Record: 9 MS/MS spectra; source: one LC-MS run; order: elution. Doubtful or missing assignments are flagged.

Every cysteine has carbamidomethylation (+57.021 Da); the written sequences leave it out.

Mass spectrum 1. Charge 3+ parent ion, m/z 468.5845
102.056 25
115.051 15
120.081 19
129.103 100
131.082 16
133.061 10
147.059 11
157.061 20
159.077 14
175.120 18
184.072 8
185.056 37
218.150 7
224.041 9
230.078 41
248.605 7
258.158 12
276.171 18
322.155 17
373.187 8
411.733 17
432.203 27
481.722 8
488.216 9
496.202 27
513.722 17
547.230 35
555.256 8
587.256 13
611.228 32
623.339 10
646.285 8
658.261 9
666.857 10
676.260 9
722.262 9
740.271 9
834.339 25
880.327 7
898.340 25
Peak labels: 102.056 is imm. E; 129.103 is y_1-H2O; 131.082 is a_2; 159.077 is b_2; 218.150 is y_2; 623.339 is y_11²⁺; 666.857 is y_12²⁺
Possible peptides:
1) ASDAVKEIKDEAK | good, 90%
Calculated monoisotopic mass: 1402.7304 Da
Precursor mass error: +0.9 ppm
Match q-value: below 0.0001
Observed mass: 1402.732 Da

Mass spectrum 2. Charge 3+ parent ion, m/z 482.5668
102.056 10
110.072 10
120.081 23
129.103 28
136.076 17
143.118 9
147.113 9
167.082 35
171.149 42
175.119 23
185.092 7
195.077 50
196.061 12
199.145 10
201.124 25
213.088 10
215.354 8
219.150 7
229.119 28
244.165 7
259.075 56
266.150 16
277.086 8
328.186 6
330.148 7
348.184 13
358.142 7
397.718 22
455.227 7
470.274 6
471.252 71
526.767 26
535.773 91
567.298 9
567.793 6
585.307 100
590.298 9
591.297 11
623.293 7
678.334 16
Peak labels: 102.056 is a_1; 120.081 is imm. F; 136.076 is imm. Y; 175.119 is y_1; 201.124 is internal-VE-CO; 213.088 is b_2-CH4SO; 229.119 is internal-VE; 259.075 is b_2-H2O; 277.086 is b_2; 348.184 is y_5²⁺; 358.142 is b_3-H2O; 397.718 is y_6²⁺; 471.252 is y_7²⁺; 526.767 is y_8-H2O²⁺; 535.773 is y_8²⁺; 585.307 is y_9²⁺; 591.297 is y_4-NH3; 678.334 is y_5-NH3
Possible peptides:
1) EM[+15.9949]VEFVSNYRR | firm, 99%
Calculated monoisotopic mass: 1444.6769 Da
Precursor mass error: +1.2 ppm
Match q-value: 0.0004
Observed mass: 1444.679 Da

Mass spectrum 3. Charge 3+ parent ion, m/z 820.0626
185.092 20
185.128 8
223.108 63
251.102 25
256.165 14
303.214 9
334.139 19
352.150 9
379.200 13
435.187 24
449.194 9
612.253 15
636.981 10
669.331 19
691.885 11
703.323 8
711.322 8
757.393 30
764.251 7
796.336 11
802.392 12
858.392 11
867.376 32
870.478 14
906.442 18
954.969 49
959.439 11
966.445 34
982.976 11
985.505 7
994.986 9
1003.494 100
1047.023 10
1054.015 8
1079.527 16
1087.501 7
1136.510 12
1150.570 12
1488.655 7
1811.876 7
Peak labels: 185.128 is internal-LA; 223.108 is a_2; 251.102 is b_2; 303.214 is y_2; 334.139 is b_3-H2O; 352.150 is b_3; 379.200 is y_6²⁺; 435.187 is b_4-H2O; 757.393 is y_6; 870.478 is y_7; 906.442 is y_16²⁺; 954.969 is y_17²⁺; 985.505 is y_8; 994.986 is y_18-NH3²⁺; 1003.494 is y_18²⁺; 1054.015 is y_19²⁺; 1488.655 is y_13; 1811.876 is y_16
Possible peptides:
1) SYTTPPPLLADDSDDLPQNDRK | good, 90%
Calculated monoisotopic mass: 2457.1660 Da
Precursor mass error: +0.0 ppm
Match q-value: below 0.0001
Observed mass: 2457.166 Da

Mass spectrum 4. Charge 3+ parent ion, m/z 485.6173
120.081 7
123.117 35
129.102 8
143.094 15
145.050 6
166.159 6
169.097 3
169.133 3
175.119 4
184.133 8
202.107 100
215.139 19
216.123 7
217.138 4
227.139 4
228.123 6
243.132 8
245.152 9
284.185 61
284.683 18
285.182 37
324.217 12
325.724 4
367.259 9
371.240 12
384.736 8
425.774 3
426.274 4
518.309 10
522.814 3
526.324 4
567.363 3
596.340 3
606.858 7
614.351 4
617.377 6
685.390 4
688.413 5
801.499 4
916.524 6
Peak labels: 120.081 is imm. F; 175.119 is y_1; 215.139 is a_2; 243.132 is b_2; 371.240 is y_3; 518.309 is y_4; 522.814 is y_9²⁺; 606.858 is y_11²⁺; 617.377 is y_5; 688.413 is y_6; 801.499 is y_7; 916.524 is y_8
Possible peptides:
1) LEPAKDLAVFPVR | firm, 99%
Calculated monoisotopic mass: 1453.8293 Da
Precursor mass error: +0.5 ppm
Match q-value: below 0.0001
Observed mass: 1453.830 Da

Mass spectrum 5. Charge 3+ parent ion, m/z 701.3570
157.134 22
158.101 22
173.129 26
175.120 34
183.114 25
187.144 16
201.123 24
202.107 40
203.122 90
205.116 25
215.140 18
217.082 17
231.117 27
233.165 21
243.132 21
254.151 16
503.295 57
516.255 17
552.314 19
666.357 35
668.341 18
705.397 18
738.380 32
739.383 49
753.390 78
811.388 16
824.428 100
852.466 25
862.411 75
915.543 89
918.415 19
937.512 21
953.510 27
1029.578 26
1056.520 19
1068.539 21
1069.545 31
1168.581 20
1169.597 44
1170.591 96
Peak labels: 175.120 is y_1; 503.295 is y_5; 666.357 is y_6; 753.390 is y_7; 824.428 is y_8; 937.512 is y_9
Possible peptides:
1) YKDGVMLAADTLASYGSLAR | good, 90%
Calculated monoisotopic mass: 2101.0514 Da
Precursor mass error: -1.1 ppm
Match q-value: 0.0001
Observed mass: 2101.049 Da

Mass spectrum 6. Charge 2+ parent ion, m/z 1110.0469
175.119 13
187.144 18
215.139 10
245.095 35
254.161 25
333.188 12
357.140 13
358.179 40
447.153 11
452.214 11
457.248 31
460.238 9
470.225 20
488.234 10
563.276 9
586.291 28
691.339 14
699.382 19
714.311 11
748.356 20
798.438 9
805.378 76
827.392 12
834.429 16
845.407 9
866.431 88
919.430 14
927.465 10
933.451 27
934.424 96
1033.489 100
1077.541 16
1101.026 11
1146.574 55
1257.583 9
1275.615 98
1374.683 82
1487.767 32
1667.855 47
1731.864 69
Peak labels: 175.119 is y_1; 187.144 is a_2; 215.139 is b_2; 245.095 is internal-PM[+15.9949]; 333.188 is y_3; 358.179 is internal-PM[+15.9949]I; 457.248 is internal-PM[+15.9949]IV; 460.238 is a_5; 470.225 is b_5-H2O; 488.234 is b_5; 563.276 is y_5; 586.291 is internal-PM[+15.9949]IVE; 691.339 is y_7; 714.311 is b_7-H2O; 748.356 is y_8; 805.378 is y_9; 827.392 is b_8-H2O; 834.429 is y_17-CH4SO²⁺; 845.407 is b_8; 866.431 is y_17²⁺; 934.424 is y_10; 1033.489 is y_11; 1146.574 is y_12; 1275.615 is y_13; 1374.683 is y_14; 1487.767 is y_15; 1667.855 is y_17-CH4SO; 1731.864 is y_17
Possible peptides:
1) TLDGTPM[+15.9949]IVEIVEGGGATESAR | firm, 99%
Calculated monoisotopic mass: 2218.0787 Da
Precursor mass error: +0.2 ppm
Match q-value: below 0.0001
Observed mass: 2218.079 Da

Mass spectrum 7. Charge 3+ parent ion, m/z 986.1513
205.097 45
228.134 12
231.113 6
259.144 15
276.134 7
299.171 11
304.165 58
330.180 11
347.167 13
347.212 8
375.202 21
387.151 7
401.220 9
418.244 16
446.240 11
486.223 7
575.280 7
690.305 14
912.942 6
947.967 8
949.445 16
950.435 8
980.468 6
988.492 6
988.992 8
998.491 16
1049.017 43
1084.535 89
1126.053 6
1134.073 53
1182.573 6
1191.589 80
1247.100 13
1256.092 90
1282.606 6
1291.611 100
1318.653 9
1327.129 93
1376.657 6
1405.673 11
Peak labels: 205.097 is b_2; 228.134 is internal-GVA; 299.171 is internal-GVAA; 304.165 is b_3; 375.202 is b_4; 387.151 is internal-AAED; 418.244 is a_5; 446.240 is b_5; 575.280 is b_6; 690.305 is b_7; 947.967 is y_16²⁺; 949.445 is y_8; 980.468 is precursor-NH3³⁺; 998.491 is y_17²⁺; 1049.017 is y_18²⁺; 1084.535 is y_19²⁺; 1134.073 is y_20²⁺; 1182.573 is y_21-H2O²⁺; 1191.589 is y_21²⁺; 1247.100 is y_22-H2O²⁺; 1256.092 is y_22²⁺; 1282.606 is y_23-H2O²⁺; 1291.611 is y_23²⁺; 1318.653 is y_24-NH3²⁺; 1327.129 is y_24²⁺; 1376.657 is y_25²⁺
Possible peptides:
1) FGVAAEDVATTAYEIVRVDR[+14.0157]DSGELVC | good, 85%
Calculated monoisotopic mass: 2955.4284 Da
Precursor mass error: +1.2 ppm
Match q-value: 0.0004
Observed mass: 2955.432 Da

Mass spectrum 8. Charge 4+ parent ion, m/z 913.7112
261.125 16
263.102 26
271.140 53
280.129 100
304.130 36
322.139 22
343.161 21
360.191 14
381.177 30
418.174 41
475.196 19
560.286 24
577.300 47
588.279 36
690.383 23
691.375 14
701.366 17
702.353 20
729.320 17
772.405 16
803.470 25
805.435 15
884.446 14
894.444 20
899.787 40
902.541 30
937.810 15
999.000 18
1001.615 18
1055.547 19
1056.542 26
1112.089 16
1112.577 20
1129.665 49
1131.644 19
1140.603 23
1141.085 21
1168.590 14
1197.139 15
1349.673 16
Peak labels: 263.102 is y_2-NH3; 271.140 is b_3; 280.129 is y_2; 304.130 is internal-GYT-H2O; 322.139 is internal-GYT; 343.161 is internal-IND; 360.191 is internal-PYV; 381.177 is y_3; 418.174 is b_4; 475.196 is b_5; 560.286 is a_6; 588.279 is b_6; 701.366 is b_7; 729.320 is y_7; 772.405 is b_8; 884.446 is y_16-NH3²⁺; 899.787 is b_24³⁺
Possible peptides:
1) AAQM[+15.9949]GILALM[+15.9949]VHEELNNKPYVINDLLGAGYTFN | good, 85%
2) AAQM[+15.9949]GILALMVHEELNNKPYVINDLVGASYTFN | speculative, 5%
More than one peptide fits the precursor and some of the fragments.
Calculated monoisotopic mass: 3650.8113 Da
Precursor mass error: +1.2 ppm
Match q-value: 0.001
Observed mass: 3650.816 Da
Further peaks fit a co-eluting peptide: DAKQILGNGQLSGLNVGAVVILPEGFK, 3+, precursor 913.18. Ions: 577.300 is y_5; 690.383 is y_6; 803.470 is y_7; 1129.665 is y_11

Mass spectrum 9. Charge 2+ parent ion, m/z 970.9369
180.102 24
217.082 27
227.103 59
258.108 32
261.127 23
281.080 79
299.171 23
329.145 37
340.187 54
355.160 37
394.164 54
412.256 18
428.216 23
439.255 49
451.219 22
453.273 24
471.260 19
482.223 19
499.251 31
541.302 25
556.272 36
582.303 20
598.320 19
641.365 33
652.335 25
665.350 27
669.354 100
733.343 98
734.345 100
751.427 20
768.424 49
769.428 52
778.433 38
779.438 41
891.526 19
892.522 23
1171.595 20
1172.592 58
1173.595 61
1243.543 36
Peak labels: 734.345 is y_11-NH3²⁺; 1243.543 is y_9
Possible peptides:
1) ETPEQIYDYFDFFAR | tentative, 60%
Observed mass: 1939.859 Da

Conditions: The sample material stems from Ectocarpus siliculosus. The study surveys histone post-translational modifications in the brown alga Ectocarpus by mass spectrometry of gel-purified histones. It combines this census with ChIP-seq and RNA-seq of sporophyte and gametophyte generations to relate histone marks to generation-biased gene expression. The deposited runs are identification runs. The sample: strain: Ec32; material: histones from isolated nuclei; extract: acid-extracted histones, SDS-PAGE gel band, protease digest. The digestion used trypsin. The peptide ions were fragmented by HCD; the mass spectrometer was Q Exactive HF-X.